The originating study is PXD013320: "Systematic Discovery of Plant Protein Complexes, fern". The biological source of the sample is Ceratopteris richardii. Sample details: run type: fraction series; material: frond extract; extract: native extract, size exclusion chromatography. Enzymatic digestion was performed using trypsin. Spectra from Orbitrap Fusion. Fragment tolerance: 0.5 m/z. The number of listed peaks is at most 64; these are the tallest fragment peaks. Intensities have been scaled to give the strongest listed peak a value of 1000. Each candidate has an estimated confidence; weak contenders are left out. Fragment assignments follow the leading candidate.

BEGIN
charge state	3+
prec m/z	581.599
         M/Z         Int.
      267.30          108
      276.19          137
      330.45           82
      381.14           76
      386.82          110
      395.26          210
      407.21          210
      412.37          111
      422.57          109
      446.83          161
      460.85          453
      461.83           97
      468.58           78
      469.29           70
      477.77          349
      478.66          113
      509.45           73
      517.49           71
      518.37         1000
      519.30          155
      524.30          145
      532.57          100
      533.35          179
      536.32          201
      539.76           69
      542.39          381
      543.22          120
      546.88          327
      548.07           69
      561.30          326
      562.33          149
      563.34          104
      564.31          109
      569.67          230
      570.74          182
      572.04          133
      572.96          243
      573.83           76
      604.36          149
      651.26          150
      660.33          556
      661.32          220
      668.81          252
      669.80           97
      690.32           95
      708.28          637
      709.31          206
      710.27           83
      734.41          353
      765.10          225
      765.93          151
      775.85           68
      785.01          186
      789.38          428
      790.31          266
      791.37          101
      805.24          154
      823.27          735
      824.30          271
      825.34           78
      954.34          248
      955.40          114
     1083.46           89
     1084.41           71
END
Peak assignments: 276.19 is y2; 407.21 is y3; 536.32 is y4; 651.26 is y5; 708.28 is y6; 823.27 is y7; 412.37 is y7^2; 954.34 is y8; 477.77 is y8^2; 1083.46 is y9; 542.39 is y9^2; 561.30 is b5; 660.33 is b6; 789.38 is b7; 395.26 is b7^2; 460.85 is b8^2; 518.37 is b9^2; 546.88 is b10^2; 604.36 is b11^2; 668.81 is b12^2; 734.41 is b13^2; 785.01 is b14^2; 690.32 is y6-18; 468.58 is y8-18^2; 509.45 is b9-18^2; 775.85 is b14-18^2; 533.35 is y9-18^2 or a5; 562.33 is b5 iso1; 661.32 is b6 iso1; 709.31 is y6 iso1; 790.31 is b7 iso1; 824.30 is y7 iso1; 955.40 is y8 iso1; 1084.41 is y9 iso1
Likeliest peptide: VHNPIVEMDGDEMTR (high, 99%)
Modifications: none
Elemental formula: C71H115N21O26S2
Monoisotopic mass: 1741.7764 Da
Intensity explained: 72%
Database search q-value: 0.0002
Observed mass: 1741.775 Da
Residues the ladder does not order: V1-I5